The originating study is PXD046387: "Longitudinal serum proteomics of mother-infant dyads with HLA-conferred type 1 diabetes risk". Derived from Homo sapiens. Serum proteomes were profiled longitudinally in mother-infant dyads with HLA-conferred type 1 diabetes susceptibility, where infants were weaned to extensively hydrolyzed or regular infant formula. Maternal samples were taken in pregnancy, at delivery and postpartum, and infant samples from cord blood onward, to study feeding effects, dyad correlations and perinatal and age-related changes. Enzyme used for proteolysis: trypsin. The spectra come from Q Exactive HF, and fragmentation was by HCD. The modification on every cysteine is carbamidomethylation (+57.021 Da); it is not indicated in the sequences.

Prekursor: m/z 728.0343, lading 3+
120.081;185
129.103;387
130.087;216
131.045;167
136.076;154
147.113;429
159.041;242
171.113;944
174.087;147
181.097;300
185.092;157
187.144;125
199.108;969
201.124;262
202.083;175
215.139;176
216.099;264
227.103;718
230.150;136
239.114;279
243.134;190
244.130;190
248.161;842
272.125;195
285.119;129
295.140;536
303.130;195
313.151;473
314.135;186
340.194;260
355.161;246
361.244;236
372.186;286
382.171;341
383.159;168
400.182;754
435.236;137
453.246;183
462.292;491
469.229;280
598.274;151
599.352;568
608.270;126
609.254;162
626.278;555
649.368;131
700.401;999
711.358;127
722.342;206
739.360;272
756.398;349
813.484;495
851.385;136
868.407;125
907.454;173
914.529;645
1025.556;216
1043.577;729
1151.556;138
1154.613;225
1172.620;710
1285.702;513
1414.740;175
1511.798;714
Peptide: [+43.0058]-DIPTNSPELEETLTHTITK
Chance of being right: 0.90
PTMs: carbamylation on the N-terminus; Calculated monoisotopic mass: 2181.0801 Da; Precursor mass error: +0.4 ppm; Backbone bonds with an ion: 16 of 18; Precursor neutral mass: 2181.081 Da; Stretches of unproven order: T4-S6
Fragment matches:
120.081;185 ?
129.103;387 y_1-H2O+
130.087;216 y_1-NH3+
131.045;167 a_1+
136.076;154 ?
147.113;429 y_1+
159.041;242 b_1+
171.113;944 internal PT-CO
174.087;147 internal NS-CO
181.097;300 internal PT-H2O
185.092;157 internal SP
187.144;125 internal TL-CO
199.108;969 internal PT
201.124;262 ?
202.083;175 internal NS
215.139;176 internal TL
216.099;264 internal TN
227.103;718 internal PE
230.150;136 y_2-H2O+
239.114;279 internal TH
243.134;190 internal EL
244.130;190 a_2+
248.161;842 y_2+
272.125;195 b_2+
285.119;129 internal TNS-H2O
295.140;536 internal PTN-H2O
303.130;195 internal TNS
313.151;473 internal PTN
314.135;186 internal SPE
340.194;260 ?
355.161;246 ?
361.244;236 y_3+
372.186;286 ?
382.171;341 ?
383.159;168 ?
400.182;754 internal PTNS
435.236;137 ?
453.246;183 internal TLTH
462.292;491 y_4+
469.229;280 internal PELE
598.274;151 internal PELEE
599.352;568 y_5+
608.270;126 ?
609.254;162 ?
626.278;555 internal PTNSPE
649.368;131 ?
700.401;999 y_6+
711.358;127 ?
722.342;206 ?
739.360;272 ?
756.398;349 y_13++
813.484;495 y_7+
851.385;136 ?
868.407;125 ?
907.454;173 y_16++
914.529;645 y_8+
1025.556;216 y_9-H2O+
1043.577;729 y_9+
1151.556;138 ?
1154.613;225 y_10-H2O+
1172.620;710 y_10+
1285.702;513 y_11+
1414.740;175 y_12+
1511.798;714 y_13+